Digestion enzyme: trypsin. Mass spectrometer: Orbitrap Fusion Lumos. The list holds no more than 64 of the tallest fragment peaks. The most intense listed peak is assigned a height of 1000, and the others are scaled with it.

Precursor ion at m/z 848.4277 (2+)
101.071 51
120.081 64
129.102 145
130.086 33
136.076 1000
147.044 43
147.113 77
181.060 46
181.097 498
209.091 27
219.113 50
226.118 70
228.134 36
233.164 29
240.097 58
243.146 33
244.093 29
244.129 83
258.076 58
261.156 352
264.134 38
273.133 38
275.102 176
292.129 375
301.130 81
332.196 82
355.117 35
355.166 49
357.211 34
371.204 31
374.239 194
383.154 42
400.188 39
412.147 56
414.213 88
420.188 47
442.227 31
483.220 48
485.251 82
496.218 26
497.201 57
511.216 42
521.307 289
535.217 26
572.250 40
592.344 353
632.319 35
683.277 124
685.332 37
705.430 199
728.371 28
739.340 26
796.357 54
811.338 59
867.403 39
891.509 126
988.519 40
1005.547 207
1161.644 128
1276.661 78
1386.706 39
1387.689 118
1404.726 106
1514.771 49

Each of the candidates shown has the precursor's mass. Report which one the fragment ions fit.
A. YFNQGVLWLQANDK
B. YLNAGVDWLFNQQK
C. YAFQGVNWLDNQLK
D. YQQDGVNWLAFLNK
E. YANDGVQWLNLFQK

Answer: D

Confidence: confident, 99%
Annotation: 101.071: imm Q, 120.081: imm F, 129.102: y1-H2O+, 130.086: y1-NH3+, 136.076: imm Y, 147.113: y1+, 219.113: int(AF), 228.134: int(LN), 243.146: y2-H2O+, 244.093: int(QD), 244.129: y2-NH3+, 261.156: y2+, 264.134: a2+, 273.133: int(NW-CO), 275.102: b2-NH3+, 292.129: b2+, 301.130: int(NW), 332.196: int(LAF), 357.211: y3-NH3+, 374.239: y3+, 414.213: int(NWL), 420.188: b3+, 485.251: int(NWLA), 521.307: y4+, 535.217: b4+, 592.344: y5+, 705.430: y6+, 891.509: y7+, 988.519: y8-NH3+, 1005.547: y8+, 1161.644: y10+, 1276.661: y11+, 1386.706: y12-H2O+, 1387.689: y12-NH3+, 1404.726: y12+, 1514.771: y13-H2O+